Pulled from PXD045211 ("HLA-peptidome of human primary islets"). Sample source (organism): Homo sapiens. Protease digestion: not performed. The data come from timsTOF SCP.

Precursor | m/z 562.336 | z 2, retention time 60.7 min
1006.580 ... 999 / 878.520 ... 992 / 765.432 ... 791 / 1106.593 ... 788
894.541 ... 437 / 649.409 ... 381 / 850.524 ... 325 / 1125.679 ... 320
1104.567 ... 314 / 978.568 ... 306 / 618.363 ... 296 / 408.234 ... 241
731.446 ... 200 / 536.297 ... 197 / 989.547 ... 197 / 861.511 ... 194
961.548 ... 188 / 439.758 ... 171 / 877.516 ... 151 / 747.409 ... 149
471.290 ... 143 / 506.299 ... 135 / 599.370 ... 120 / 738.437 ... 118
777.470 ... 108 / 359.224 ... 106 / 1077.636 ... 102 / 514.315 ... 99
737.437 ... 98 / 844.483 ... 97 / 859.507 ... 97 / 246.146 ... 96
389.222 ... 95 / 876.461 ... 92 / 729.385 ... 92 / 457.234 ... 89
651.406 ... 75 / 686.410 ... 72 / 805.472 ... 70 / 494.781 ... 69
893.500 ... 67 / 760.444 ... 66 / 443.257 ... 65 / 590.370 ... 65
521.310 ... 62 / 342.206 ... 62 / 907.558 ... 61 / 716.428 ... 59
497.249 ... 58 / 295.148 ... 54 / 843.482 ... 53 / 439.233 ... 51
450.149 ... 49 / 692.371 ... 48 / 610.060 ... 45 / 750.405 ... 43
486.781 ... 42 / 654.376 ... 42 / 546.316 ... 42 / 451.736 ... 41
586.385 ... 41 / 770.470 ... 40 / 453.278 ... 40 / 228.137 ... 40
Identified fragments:
- 246.146: y2
- 359.224: y3
- 506.299: y4
- 894.541: y7
- 471.290: b4
- 618.363: b5
- 765.432: b6
- 878.520: b7
- 439.758: b7(2+)
- 1006.580: b8
- 228.137: y2-18
- 342.206: y3-17
- 877.516: y7-17
- 453.278: b4-18
- 747.409: b6-18
- 861.511: b7-17
- 989.547: b8-17
- 494.781: b8-18(2+)
- 590.370: a5
- 737.437: a6
- 850.524: a7
- 978.568: a8
- 295.148: int. FF
- 389.222: int. FLQ
- 408.234: int. LFF
- 521.310: int. LFFL
Proposed peptide: TQKLFFLQV
Confidence in the match: almost certain, 99%
Lower-ranked matches: none close
Modifications: none
Formula: C55H86N12O13
Share of listed intensity explained: 58%
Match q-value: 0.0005
Protein: Ezrin (EZR, P15311)
Location: 98-106